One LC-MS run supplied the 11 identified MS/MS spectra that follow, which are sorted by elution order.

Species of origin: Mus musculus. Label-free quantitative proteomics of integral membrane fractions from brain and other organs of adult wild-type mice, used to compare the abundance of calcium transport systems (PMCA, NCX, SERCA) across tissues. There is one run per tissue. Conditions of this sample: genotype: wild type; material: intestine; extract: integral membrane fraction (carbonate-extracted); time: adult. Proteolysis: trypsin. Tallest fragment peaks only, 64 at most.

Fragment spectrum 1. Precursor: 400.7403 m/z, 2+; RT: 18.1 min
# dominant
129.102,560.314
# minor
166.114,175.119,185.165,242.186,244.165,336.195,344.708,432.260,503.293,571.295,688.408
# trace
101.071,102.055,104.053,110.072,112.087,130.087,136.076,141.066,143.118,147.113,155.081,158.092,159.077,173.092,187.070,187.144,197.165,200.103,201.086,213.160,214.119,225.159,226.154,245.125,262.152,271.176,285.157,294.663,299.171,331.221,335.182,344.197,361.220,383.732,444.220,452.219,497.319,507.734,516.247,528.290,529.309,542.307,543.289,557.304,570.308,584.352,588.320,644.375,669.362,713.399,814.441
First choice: LVAADRR (fairly high)
Modified residues: none
Bonds covered: 4 of 6
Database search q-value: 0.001
Protein match: Zinc transporter 6 (Slc30a6, Q8BJM5)
Species: Mus musculus
Annotation: y1 (175.12) | y2 (331.22) | y5 (588.32) | y5++ (294.66) | y6++ (344.20) | b2 (213.16) | y1-NH3 (158.09) | y5-H2O (570.31) | y5-NH3 (571.30) | a2 (185.17) | imm R-NH3 (112.09)

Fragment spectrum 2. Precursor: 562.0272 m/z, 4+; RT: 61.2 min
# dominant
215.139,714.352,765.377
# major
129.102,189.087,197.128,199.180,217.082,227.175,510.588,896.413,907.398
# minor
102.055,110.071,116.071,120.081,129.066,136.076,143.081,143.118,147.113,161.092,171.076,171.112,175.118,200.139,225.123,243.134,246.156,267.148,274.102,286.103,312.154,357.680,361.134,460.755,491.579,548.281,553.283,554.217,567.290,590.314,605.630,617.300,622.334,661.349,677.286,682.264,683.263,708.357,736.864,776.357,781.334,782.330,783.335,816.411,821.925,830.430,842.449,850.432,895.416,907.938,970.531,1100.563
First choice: EISTDGLGGGDC(cam)LKKPGGAGEAR (high)
Modified residues: carbamidomethylation on C12
Bonds covered: 13 of 22
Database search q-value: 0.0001
Protein match: 1-acyl-sn-glycerol-3-phosphate acyltransferase alpha (Agpat1, O35083)
Species: Mus musculus
Annotation: y1 (175.12) | y2 (246.16) | y7 (617.30) | y8 (714.35) | y8++ (357.68) | y9 (842.45) | y12++ (622.33) | y14++ (708.36) | y15++ (736.86) | y15+++ (491.58) | y16++ (765.38) | y16+++ (510.59) | y17++ (821.93) | y17+++ (548.28) | y18++ (850.43) | y18+++ (567.29) | y19++ (907.94) | y19+++ (605.63) | b2 (243.13) | b2-H2O (225.12) | b3-H2O (312.15) | a1 (102.06) | a2 (215.14) | GA internal (129.07) | GL-CO internal (143.12) | ST-CO internal (161.09) | ST-H2O internal (171.08) | GL internal (171.11) | ST internal (189.09) | TD internal (217.08) | TDG internal (274.10) | STDG internal (361.13)

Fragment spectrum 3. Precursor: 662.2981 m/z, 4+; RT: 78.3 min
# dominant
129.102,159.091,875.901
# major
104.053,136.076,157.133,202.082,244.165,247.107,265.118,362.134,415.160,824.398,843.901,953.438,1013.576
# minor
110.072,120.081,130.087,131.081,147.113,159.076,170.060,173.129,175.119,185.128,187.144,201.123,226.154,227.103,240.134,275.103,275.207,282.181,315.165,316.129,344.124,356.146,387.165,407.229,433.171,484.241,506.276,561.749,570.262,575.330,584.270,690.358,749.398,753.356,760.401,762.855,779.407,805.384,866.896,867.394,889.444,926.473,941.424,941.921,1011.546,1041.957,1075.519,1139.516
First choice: EYSALSNMPEEKSEM(ox)VDDNWKK (fairly high)
Modified residues: oxidation on M15
Bonds covered: 9 of 21
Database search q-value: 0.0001
Protein match: Glutamyl aminopeptidase (Enpep, P16406)
Species: Mus musculus
Annotation: y1 (147.11) | y2 (275.21) | y4 (575.33) | y5 (690.36) | y6 (805.38) | y12++ (762.86) | y14++ (875.90) | y14+++ (584.27) | y15++ (941.42) | y17++ (1041.96) | y1-H2O (129.10) | y1-NH3 (130.09) | y14-CH4SO++ (843.90) | y14-H2O++ (866.90) | y14-NH3++ (867.39) | b2-H2O (275.10) | b3-H2O (362.13) | b4-H2O (433.17) | a2 (265.12) | LSN internal (315.17) | PEE internal (356.15) | PEEK internal (484.24) | imm M (104.05) | imm Y (136.08) | imm W (159.09) | y15++ iso1 (941.92)
Another precursor seems to contribute: ALWEAM(ox)QAYPK/2 at m/z 662.32, with b2 (185.13) | y2 (244.17) | y3 (407.23) | y6 (753.36) | y7 (824.40) | y8 (953.44) | y9 (1139.52)

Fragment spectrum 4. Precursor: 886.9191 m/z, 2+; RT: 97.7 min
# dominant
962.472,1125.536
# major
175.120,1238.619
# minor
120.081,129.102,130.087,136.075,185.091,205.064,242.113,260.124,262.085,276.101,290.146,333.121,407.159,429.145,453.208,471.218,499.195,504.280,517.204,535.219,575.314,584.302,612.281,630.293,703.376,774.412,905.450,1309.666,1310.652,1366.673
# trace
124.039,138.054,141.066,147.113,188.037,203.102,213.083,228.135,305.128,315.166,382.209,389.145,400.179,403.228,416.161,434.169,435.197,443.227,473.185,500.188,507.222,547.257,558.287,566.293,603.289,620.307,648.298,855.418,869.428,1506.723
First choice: TTGM(ox)GAIYGMAQATIDR (high)
Modified residues: oxidation on M4
Bonds covered: 15 of 16
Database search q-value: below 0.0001
Protein match: Sphingosine-1-phosphate lyase 1 (Sgpl1, Q8R0X7)
Species: Mus musculus
Annotation: y1 (175.12) | y2 (290.15) | y3 (403.23) | y4 (504.28) | y5 (575.31) | y6 (703.38) | y7 (774.41) | y8 (905.45) | y9 (962.47) | y10 (1125.54) | y11 (1238.62) | y12 (1309.67) | y13 (1366.67) | b2 (203.10) | b3 (260.12) | b4 (407.16) | b6 (535.22) | b7 (648.30) | y5-NH3 (558.29) | b2-H2O (185.09) | b3-H2O (242.11) | b4-H2O (389.15) | b6-CH4SO (471.22) | b6-H2O (517.20) | b7-CH4SO (584.30) | b7-H2O (630.29) | a6 (507.22) | a7 (620.31) | GM(ox) internal (205.06) | GM(ox)G internal (262.09) | M(ox)GA internal (276.10) | GM(ox)GA internal (333.12) | imm Y (136.08)

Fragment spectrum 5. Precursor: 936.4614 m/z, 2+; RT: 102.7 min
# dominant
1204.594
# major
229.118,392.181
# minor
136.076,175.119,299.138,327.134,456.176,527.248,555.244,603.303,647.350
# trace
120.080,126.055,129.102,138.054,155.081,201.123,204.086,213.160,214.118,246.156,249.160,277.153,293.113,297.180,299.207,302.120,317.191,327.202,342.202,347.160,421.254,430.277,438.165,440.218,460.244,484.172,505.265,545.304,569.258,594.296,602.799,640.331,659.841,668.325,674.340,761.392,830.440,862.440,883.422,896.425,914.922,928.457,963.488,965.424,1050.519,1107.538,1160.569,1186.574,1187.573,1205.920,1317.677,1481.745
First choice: VEYYIPGSTTNPEVFR (high)
Modified residues: none
Bonds covered: 12 of 15
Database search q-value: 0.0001
Protein match: CUB domain-containing protein 1 (Cdcp1, Q5U462)
Species: Mus musculus
Annotation: y1 (175.12) | y3 (421.25) | y5 (647.35) | y6 (761.39) | y7 (862.44) | y8 (963.49) | y9 (1050.52) | y10 (1107.54) | y11 (1204.59) | y11++ (602.80) | y12 (1317.68) | b2 (229.12) | b3 (392.18) | b4 (555.24) | b5 (668.33) | y11-H2O (1186.57) | y11-NH3 (1187.57) | a2 (201.12) | a4 (527.25) | a5 (640.33) | PG internal (155.08) | YI-CO internal (249.16) | YI internal (277.15) | EY internal (293.11) | YY-CO internal (299.14) | YY internal (327.13) | EYY-H2O internal (438.17) | YYI internal (440.22) | EYY internal (456.18) | EYYI internal (569.26) | imm F (120.08) | imm Y (136.08) | y11++ iso1 (603.30)

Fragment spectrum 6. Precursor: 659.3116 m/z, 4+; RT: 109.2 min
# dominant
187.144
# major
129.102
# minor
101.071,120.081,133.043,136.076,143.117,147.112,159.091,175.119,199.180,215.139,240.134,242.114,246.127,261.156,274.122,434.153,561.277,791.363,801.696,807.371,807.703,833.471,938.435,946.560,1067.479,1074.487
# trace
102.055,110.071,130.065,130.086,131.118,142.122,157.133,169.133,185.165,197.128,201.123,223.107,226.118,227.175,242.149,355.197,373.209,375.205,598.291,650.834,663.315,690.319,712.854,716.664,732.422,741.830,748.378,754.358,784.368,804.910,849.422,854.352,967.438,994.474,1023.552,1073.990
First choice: TLC(cam)LC(cam)YKEIEEKEFTEWNNK (high)
Modified residues: carbamidomethylation on C3 and carbamidomethylation on C5
Bonds covered: 10 of 19
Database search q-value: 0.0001
Protein match: Phospholipid-transporting ATPase IC (Atp8b1, Q148W0)
Species: Mus musculus
Annotation: y1 (147.11) | y2 (261.16) | y4 (561.28) | y5 (690.32) | y6 (791.36) | y7 (938.44) | y8 (1067.48) | y9++ (598.29) | y16++ (1073.99) | y18+++ (807.37) | b2 (215.14) | y1-H2O (129.10) | y1-NH3 (130.09) | b2-H2O (197.13) | a2 (187.14) | LC(cam)-CO internal (246.13) | LC(cam) internal (274.12) | C(cam)LC(cam) internal (434.15) | imm E (102.06) | imm F (120.08) | imm C(cam) (133.04) | imm Y (136.08) | imm W (159.09) | y18+++ iso1 (807.70) | y16++ iso1 (1074.49)
Another precursor seems to contribute: GTTLITNLSSALK/2 at m/z 659.88, with b4 (373.21) | y7 (732.42) | y8 (833.47) | y9 (946.56)

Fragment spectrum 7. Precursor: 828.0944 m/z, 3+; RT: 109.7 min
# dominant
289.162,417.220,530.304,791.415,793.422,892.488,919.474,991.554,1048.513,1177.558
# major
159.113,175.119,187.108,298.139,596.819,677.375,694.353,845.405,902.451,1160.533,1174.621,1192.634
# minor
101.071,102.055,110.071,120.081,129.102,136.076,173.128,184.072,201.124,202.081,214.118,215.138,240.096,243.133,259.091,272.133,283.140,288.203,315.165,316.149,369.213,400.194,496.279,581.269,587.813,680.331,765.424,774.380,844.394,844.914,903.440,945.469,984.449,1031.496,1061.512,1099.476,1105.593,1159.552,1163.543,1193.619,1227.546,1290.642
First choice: LENSHLVVVNSLEEQNFLQNR (high)
Modified residues: none
Bonds covered: 17 of 20
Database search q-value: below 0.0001
Annotation: y1 (175.12) | y2 (289.16) | y3 (417.22) | y4 (530.30) | y5 (677.38) | y6 (791.42) | y7 (919.47) | y8 (1048.51) | y9 (1177.56) | y10 (1290.64) | b2 (243.13) | b5 (581.27) | b6 (694.35) | b7 (793.42) | b8 (892.49) | b9 (991.55) | b9++ (496.28) | b10 (1105.59) | b11 (1192.63) | b11++ (596.82) | y2-NH3 (272.13) | y3-NH3 (400.19) | y6-NH3 (774.38) | y7-NH3 (902.45) | y8-NH3 (1031.50) | y9-H2O (1159.55) | y9-NH3 (1160.53) | y11-H2O++ (680.33) | b11-H2O (1174.62) | b11-H2O++ (587.81) | a2 (215.14) | a7 (765.42) | SL-CO internal (173.13) | NS-H2O internal (184.07) | SL internal (201.12) | NS internal (202.08) | VN internal (214.12) | EE internal (259.09) | NSL internal (315.17) | imm Q (101.07) | imm E (102.06) | imm H (110.07) | imm F (120.08)

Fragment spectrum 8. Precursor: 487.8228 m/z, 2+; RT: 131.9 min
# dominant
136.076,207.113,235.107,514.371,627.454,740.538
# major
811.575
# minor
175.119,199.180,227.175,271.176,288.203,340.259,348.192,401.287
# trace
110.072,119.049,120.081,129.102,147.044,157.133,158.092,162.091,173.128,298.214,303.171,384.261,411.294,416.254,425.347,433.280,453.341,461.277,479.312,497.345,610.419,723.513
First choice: YALLLLLR (high)
Modified residues: none
Bonds covered: 7 of 7
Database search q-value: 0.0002
Protein match: Cytochrome P450 2S1 (Cyp2s1, Q9DBX6)
Species: Mus musculus
Annotation: y1 (175.12) | y2 (288.20) | y3 (401.29) | y4 (514.37) | y5 (627.45) | y6 (740.54) | y7 (811.58) | b2 (235.11) | b3 (348.19) | b4 (461.28) | y1-NH3 (158.09) | y2-NH3 (271.18) | y3-NH3 (384.26) | y4-NH3 (497.35) | y6-NH3 (723.51) | a2 (207.11) | a4 (433.28) | precursor-NH3++ (479.31) | LL-CO internal (199.18) | LL internal (227.18) | ALL internal (298.21) | LLL internal (340.26) | ALLL internal (411.29) | LLLL internal (453.34) | imm Y (136.08)

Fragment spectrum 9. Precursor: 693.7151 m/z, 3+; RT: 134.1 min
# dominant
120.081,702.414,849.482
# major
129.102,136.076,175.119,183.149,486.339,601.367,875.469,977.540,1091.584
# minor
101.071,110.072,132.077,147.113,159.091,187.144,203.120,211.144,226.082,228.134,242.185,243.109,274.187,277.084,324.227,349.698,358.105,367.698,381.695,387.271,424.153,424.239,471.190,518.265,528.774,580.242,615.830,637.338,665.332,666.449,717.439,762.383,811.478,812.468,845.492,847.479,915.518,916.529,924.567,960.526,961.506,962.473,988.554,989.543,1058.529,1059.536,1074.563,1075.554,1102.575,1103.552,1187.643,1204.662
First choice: LKEM(ox)FPIINQFTDVLVR (high)
Modified residues: oxidation on M4
Bonds covered: 14 of 16
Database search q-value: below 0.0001
Protein match: Cytochrome P450 3A13 (Cyp3a13, Q64464)
Species: Mus musculus
Annotation: y1 (175.12) | y2 (274.19) | y3 (387.27) | y4 (486.34) | y5 (601.37) | y6 (702.41) | y7 (849.48) | y8 (977.54) | y9 (1091.58) | y10 (1204.66) | b2 (242.19) | b4 (518.27) | b5 (665.33) | b6 (762.38) | b6++ (381.70) | b7 (875.47) | b8 (988.55) | b10++ (615.83) | y9-NH3 (1074.56) | y10-NH3 (1187.64) | a5 (637.34) | a7 (847.48) | PI-CO internal (183.15) | PI internal (211.14) | IN internal (228.13) | NQ internal (243.11) | EM(ox) internal (277.08) | PII internal (324.23) | EM(ox)F internal (424.15) | imm Q (101.07) | imm F (120.08)

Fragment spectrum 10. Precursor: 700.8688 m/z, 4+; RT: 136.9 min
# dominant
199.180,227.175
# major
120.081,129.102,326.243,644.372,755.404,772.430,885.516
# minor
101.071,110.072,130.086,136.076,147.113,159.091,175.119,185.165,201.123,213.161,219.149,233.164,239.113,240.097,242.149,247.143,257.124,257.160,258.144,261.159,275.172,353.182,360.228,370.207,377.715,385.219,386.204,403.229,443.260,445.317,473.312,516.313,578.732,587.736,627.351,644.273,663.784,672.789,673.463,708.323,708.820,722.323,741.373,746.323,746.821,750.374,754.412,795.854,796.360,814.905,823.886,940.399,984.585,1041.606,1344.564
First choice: LLVFPM(ox)DGSHWLSM(ox)LGVIQQLQQK (high)
Modified residues: oxidation on M6 and oxidation on M14
Bonds covered: 14 of 23
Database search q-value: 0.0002
Annotation: y1 (147.11) | y2 (275.17) | y3 (403.23) | y4 (516.31) | y5 (644.37) | y6 (772.43) | y7 (885.52) | y7++ (443.26) | y8 (984.59) | y9 (1041.61) | b2 (227.18) | b3 (326.24) | b4 (473.31) | b13++ (750.37) | b14++ (823.89) | y1-H2O (129.10) | y1-NH3 (130.09) | y2-H2O (257.16) | y2-NH3 (258.14) | y3-H2O (385.22) | y3-NH3 (386.20) | y5-NH3 (627.35) | y6-NH3 (755.40) | b13-H2O++ (741.37) | a2 (199.18) | a4 (445.32) | LV-CO internal (185.17) | LS internal (201.12) | LV internal (213.16) | VF-CO internal (219.15) | IQ internal (242.15) | VF internal (247.14) | QQ internal (257.12) | LVF internal (360.23) | IQQ internal (370.21) | imm Q (101.07) | imm H (110.07) | imm F (120.08) | imm W (159.09)

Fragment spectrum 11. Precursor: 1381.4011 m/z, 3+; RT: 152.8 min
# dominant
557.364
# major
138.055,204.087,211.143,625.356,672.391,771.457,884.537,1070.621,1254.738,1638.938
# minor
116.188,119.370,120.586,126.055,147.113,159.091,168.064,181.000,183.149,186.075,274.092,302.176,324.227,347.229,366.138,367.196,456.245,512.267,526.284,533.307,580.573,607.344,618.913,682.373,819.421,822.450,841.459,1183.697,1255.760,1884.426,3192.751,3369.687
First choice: VSDPLIGGTYMTLLNTVSNLGGNWPSTVALWLVDPLTVK (fairly high)
Modified residues: none
Bonds covered: 13 of 38
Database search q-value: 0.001
Protein match: Acetyl-coenzyme A transporter 1 (Slc33a1, Q99J27)
Species: Mus musculus
Annotation: y1 (147.11) | y3 (347.23) | y5 (557.36) | y6 (672.39) | y7 (771.46) | y8 (884.54) | y9 (1070.62) | y10 (1183.70) | y11 (1254.74) | y15 (1638.94) | b5 (512.27) | b6 (625.36) | b7 (682.37) | b6-H2O (607.34) | PL-CO internal (183.15) | PL internal (211.14) | PLI internal (324.23) | PSTVA internal (456.25) | imm W (159.09)